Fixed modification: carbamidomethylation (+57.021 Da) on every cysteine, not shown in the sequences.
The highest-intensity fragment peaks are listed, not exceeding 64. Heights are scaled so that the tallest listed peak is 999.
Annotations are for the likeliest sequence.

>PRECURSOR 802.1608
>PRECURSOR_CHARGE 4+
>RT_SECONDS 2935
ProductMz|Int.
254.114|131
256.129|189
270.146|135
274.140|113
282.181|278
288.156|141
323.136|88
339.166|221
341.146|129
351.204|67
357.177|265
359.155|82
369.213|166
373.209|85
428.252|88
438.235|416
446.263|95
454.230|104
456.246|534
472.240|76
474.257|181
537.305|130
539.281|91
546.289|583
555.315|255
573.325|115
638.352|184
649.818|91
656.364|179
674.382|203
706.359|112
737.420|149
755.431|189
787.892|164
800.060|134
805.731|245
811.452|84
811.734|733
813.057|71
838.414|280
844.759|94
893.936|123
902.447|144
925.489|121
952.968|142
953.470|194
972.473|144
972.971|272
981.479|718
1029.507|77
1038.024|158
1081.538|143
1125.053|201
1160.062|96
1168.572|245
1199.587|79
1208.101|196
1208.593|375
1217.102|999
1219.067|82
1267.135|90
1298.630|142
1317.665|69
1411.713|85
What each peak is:
- 546.289: y(5)
- 925.489: y(8) +NHK
- 1298.630: y(11) +CNV
- 649.818: y(11)²⁺
- 1411.713: y(12) +I
- 706.359: y(12)²⁺
- 787.892: y(13)²⁺ +Y
- 838.414: y(14)²⁺ +T
- 902.447: y(15)²⁺ +Q
- 952.968: y(16)²⁺ +T
- 981.479: y(17)²⁺ +G
- 1038.024: y(18)²⁺ +L
- 1081.538: y(19)²⁺ +S
- 1125.053: y(20)²⁺ +S
- 1168.572: y(21)²⁺ +S
- 1217.102: y(22)²⁺ +P
- 811.734: y(22)³⁺
- 844.759: y(23)³⁺ +V
- 288.156: b(3) +SLS
- 474.257: b(5) +SV
- 573.325: b(6) +V
- 893.936: y(15)-NH3²⁺
- 972.473: y(17)-H2O²⁺
- 972.971: y(17)-NH3²⁺
- 1029.507: y(18)-NH3²⁺
- 1160.062: y(21)-NH3²⁺
- 1208.101: y(22)-H2O²⁺
- 1208.593: y(22)-NH3²⁺
- 270.146: b(3)-H2O
- 357.177: b(4)-H2O
- 456.246: b(5)-H2O
- 555.315: b(6)-H2O
- 656.364: b(7)-H2O
- 755.431: b(8)-H2O
- 446.263: a(5)
- 256.129: internal-SSV-H2O
- 274.140: internal-SSV
- 359.155: internal-PSSS
- 373.209: internal-SSVV
- 472.240: internal-PSSSL
- 953.470: y(16)²⁺ isotope
Leading candidate: SLSSVVTVPSSSLGTQTYICNVNHKPSNTK
Posterior probability: 99%
Modifications: only the fixed ones | Error: +1.7 ppm | Matched intensity: 74% | Order taken from the database: S1-S3, S4-V5, C20-V22, N23-K25, P26-K30

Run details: Derived from Homo sapiens. Sample details: material: serum antibodies; extract: desmoglein affinity column unbound fraction; method: LC-MS/MS, Q Exactive Plus. Which fragmentation method? HCD.